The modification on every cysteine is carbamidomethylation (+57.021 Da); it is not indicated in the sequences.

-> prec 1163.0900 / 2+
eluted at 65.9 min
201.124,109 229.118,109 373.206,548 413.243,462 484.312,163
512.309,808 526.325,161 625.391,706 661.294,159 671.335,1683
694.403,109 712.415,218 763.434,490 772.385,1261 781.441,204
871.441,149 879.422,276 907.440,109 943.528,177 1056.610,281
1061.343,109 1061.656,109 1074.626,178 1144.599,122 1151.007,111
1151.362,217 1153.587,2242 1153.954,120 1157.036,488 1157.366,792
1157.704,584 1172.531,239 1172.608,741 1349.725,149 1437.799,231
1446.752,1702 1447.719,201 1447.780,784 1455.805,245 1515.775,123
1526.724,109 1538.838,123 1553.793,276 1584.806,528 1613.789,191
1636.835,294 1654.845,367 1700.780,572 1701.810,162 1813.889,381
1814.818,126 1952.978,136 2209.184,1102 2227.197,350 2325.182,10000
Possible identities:
1. VLEAVLSS(+79.97)PPVPNAVTPSNPEK, very likely, 95%
Modified residues: phosphorylation on S8 | Formula: C100H166N25O36P | Monoisotopic mass: 2324.1665 Da | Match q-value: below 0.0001
Peak labels:
201.124,109 [internal-LS] 229.118,109 [none] 373.206,548 [y3] 413.243,462 [b4] 484.312,163 [a5]
512.309,808 [b5] 526.325,161 [none] 625.391,706 [b6] 661.294,159 [none] 671.335,1683 [y6]
694.403,109 [b7-H2O] 712.415,218 [b7] 763.434,490 [none] 772.385,1261 [y7] 781.441,204 [b8-H3PO4]
871.441,149 [y8] 879.422,276 [b8] 907.440,109 [y17++] 943.528,177 [none] 1056.610,281 [none]
1061.343,109 [none] 1061.656,109 [none] 1074.626,178 [b11-H3PO4] 1144.599,122 [a11] 1151.007,111 [none]
1151.362,217 [none] 1153.587,2242 [y11] 1153.954,120 [none] 1157.036,488 [none] 1157.366,792 [none]
1157.704,584 [none] 1172.531,239 [none] 1172.608,741 [b11] 1349.725,149 [y13] 1437.799,231 [none]
1446.752,1702 [y14] 1447.719,201 [none] 1447.780,784 [none] 1455.805,245 [b15-H3PO4] 1515.775,123 [y15-H3PO4]
1526.724,109 [none] 1538.838,123 [none] 1553.793,276 [b15] 1584.806,528 [none] 1613.789,191 [y15]
1636.835,294 [b16-H2O] 1654.845,367 [b16] 1700.780,572 [y16] 1701.810,162 [none] 1813.889,381 [y17]
1814.818,126 [none] 1952.978,136 [b19] 2209.184,1102 [none] 2227.197,350 [none] 2325.182,10000 [precursor]

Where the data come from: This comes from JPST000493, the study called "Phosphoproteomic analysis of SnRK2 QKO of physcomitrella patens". Sample details: organism: Physcomitrella patens. Enzymatic digestion was performed using trypsin. Acquisition was done on TripleTOF 5600.